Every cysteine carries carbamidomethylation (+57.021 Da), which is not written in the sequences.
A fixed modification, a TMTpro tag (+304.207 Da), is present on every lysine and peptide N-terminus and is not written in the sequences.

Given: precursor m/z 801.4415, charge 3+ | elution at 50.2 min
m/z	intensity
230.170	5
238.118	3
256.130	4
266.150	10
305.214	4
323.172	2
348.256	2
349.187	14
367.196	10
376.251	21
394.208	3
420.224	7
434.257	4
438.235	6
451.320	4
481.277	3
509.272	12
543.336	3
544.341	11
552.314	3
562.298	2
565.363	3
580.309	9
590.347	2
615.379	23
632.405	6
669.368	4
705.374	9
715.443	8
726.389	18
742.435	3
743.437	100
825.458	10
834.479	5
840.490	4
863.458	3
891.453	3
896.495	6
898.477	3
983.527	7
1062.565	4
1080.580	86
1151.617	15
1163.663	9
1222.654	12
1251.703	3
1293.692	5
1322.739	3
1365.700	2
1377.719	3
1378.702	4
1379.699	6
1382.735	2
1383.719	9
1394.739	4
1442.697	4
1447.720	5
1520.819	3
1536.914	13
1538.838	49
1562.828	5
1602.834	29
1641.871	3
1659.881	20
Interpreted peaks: 669.368 y7; 726.389 y8; 825.458 y9; 896.495 y10; 983.527 y11; 1080.580 y12; 1151.617 y13; 1222.654 y14; 1293.692 y15; 1394.739 y16; 1562.828 y18; 1659.881 y19; 376.251 b1; 544.341 b3; 615.379 b4; 743.437 b5; 840.490 b6; 1251.703 b11; 1322.739 b12; 1062.565 y12-H2O; 1377.719 y16-NH3; 1641.871 y19-H2O; 348.256 a1; 715.443 a5; 238.118 internal APS-H2O; 256.130 internal APS; 266.150 internal PPA; 323.172 internal QPP; 367.196 internal PPAT; 394.208 internal AQPP; 438.235 internal PPATA; 509.272 internal PPATAA; 562.298 internal PAAQPP; 305.214 whole tag
Suggested sequence: APAAQPPATAAAPSAVGSPAAAPR
Match probability: 99%
Runners-up: none
Modifications: only the fixed ones | Elemental formula: C99[13C]7H173N29[15N]2O32 | Calculated mass: 2401.3038 Da
Further peaks fit a co-eluting peptide: EGVDWM(+15.99)NK, 2+, precursor 801.93. Ions: 451.320 y1; 565.363 y2; 590.347 b3; 705.374 b4; 891.453 b5; 898.477 y4

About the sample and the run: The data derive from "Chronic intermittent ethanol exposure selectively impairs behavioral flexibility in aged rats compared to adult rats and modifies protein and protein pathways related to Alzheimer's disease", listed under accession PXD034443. Biological source: Rattus norvegicus. Recorded for this sample: material: hippocampus; time: young adult (8 weeks old at start); tmt mix: ethanol gavage and water gavage rats; fraction: 23. Proteolysis: trypsin. Measurements were performed with Q Exactive HF as the instrument.